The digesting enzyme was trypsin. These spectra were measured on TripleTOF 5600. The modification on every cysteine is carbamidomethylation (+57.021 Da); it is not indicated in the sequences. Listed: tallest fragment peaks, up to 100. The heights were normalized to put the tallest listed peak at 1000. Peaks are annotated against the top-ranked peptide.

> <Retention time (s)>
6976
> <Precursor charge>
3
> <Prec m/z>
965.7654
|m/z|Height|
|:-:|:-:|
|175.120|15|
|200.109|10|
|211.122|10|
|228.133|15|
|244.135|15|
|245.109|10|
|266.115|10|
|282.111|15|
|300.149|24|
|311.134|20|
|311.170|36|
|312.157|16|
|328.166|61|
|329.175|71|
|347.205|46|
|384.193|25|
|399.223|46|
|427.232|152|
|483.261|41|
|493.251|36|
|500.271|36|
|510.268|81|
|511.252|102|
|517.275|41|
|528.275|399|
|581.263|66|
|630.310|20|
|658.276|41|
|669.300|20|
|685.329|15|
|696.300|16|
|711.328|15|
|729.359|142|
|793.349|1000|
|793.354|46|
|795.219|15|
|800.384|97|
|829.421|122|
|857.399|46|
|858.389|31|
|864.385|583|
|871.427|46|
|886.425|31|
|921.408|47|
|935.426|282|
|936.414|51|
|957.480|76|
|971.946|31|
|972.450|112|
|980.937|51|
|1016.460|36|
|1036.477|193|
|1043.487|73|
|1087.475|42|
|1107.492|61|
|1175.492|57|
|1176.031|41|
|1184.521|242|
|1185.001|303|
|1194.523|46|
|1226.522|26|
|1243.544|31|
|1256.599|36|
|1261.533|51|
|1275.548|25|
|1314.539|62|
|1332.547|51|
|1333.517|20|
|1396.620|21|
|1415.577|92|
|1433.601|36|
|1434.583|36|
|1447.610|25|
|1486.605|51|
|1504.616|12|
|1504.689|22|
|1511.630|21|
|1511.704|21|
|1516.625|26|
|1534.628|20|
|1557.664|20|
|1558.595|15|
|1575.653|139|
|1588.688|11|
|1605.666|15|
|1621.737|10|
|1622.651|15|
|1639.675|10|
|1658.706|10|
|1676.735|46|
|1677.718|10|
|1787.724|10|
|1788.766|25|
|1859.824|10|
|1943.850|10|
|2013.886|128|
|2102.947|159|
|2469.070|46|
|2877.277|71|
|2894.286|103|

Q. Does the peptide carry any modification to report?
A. Yes, it has oxidation on M27.

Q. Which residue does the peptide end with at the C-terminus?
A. Arginine (R).

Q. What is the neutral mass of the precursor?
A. 2894.274 Da, from (m/z − 1.00728) × 3.

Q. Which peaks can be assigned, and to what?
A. 175.120 -> y1, 228.133 -> internal QV, 311.134 -> b3-NH3, 328.166 -> b3, 347.205 -> y3, 427.232 -> b4, 510.268 -> b5-H2O, 511.252 -> b5-NH3, 517.275 -> y5-CH4SO, 528.275 -> b5, 581.263 -> y5, 696.300 -> y6, 793.349 -> y7, 829.421 -> b8, 864.385 -> y8, 871.427 -> y9-CH4SO, 886.425 -> b9, 935.426 -> y9, 957.480 -> b10, 1036.477 -> y10, 1107.492 -> y11, 1175.492 -> y25-H2O++, 1184.521 -> y25++, 1194.523 -> y12, 1226.522 -> y26-NH3++, 1256.599 -> b14, 1275.548 -> y27-H2O++, 1396.620 -> y14, 1511.630 -> y15, 1622.651 -> y16-NH3, 1639.675 -> y16, 1788.766 -> b19, 1859.824 -> b20, 1943.850 -> b21-NH3, 2013.886 -> b22-H2O, 2102.947 -> b23, 2469.070 -> y26

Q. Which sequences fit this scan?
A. AQQVTPGFGAGGNAQDDSSATAAPDSM[Oxidation]TAR (very strong)

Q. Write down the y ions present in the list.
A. y1, y3, y5, y6, y7, y8, y9, y10, y11, y12, y14, y15, y16, y25 and y26.